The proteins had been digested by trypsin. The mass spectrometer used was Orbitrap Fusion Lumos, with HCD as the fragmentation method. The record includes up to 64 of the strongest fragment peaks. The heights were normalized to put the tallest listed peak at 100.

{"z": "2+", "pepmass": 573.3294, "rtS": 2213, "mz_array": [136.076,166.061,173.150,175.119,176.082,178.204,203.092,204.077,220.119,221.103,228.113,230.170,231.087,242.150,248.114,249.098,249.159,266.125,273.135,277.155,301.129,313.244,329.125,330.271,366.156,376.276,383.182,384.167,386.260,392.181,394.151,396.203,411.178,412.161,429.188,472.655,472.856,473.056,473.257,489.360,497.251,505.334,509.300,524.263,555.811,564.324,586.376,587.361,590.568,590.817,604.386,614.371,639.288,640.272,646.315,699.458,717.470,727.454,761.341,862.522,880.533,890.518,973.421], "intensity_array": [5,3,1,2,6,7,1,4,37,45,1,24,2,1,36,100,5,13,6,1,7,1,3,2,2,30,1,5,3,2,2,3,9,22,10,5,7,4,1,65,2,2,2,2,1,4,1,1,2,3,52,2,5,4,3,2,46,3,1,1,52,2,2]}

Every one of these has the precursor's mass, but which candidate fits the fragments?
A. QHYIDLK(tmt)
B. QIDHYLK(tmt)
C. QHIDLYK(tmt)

A

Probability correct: 0.99
Interpreted peaks: 376.28 y1, 489.36 y2, 604.39 y3, 717.47 y4, 880.53 y5, 509.30 y6++, 266.13 b2, 429.19 b3, 586.38 y3-H2O, 587.36 y3-NH3, 699.46 y4-H2O, 862.52 y5-H2O, 248.11 b2-H2O, 249.10 b2-NH3, 411.18 b3-H2O, 412.16 b3-NH3, 524.26 b4-H2O, 639.29 b5-H2O, 640.27 b5-NH3, 564.32 parent-H2O++, 249.16 internal YI-CO, 273.14 internal HY-CO, 277.16 internal YI, 301.13 internal HY, 392.18 internal YID, 136.08 Y immonium, 230.17 tag ion